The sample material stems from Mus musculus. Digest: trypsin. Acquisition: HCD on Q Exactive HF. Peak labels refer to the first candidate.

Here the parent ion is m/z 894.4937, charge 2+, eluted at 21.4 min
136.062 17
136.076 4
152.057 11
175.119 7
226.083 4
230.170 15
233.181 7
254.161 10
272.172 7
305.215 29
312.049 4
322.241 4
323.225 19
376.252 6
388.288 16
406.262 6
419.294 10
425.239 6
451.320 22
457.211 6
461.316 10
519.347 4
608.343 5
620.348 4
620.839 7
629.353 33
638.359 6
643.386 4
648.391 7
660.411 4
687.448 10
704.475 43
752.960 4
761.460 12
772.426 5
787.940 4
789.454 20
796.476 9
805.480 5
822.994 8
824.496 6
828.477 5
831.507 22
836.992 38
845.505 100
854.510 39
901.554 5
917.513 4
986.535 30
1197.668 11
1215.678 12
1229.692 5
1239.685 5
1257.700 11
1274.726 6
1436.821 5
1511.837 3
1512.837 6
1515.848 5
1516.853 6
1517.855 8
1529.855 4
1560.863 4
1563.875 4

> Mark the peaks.
ion	m/z
precursor-H3PO4^2	845.505
y(3)	704.475
b(6)-H3PO4	986.535
cleaved tag	305.215
y(1)	451.320
b(4)	789.454
a(4)	761.460
y(3)-NH3	687.448
b(1)	461.316
b(4)-NH3	772.426
y(8)-H3PO4	1229.692
y(5)-H3PO4	901.554
b(8)-H3PO4	1239.685
b(5)	917.513
b(3)	660.411
b(3)-NH3	643.386
b(8)-H3PO4^2	620.348

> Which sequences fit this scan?
(tmtpro)-RAQEQS(ph)PRK(tmtpro), very strong, 99%

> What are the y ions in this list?
y1 and y3.

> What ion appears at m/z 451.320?
That's y(1) at m/z 451.320, in other words the last residue (K), charge 1+.

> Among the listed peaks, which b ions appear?
b1, b3, b4 and b5.

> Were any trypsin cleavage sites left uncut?
Total missed: 2 (after R1 and R8).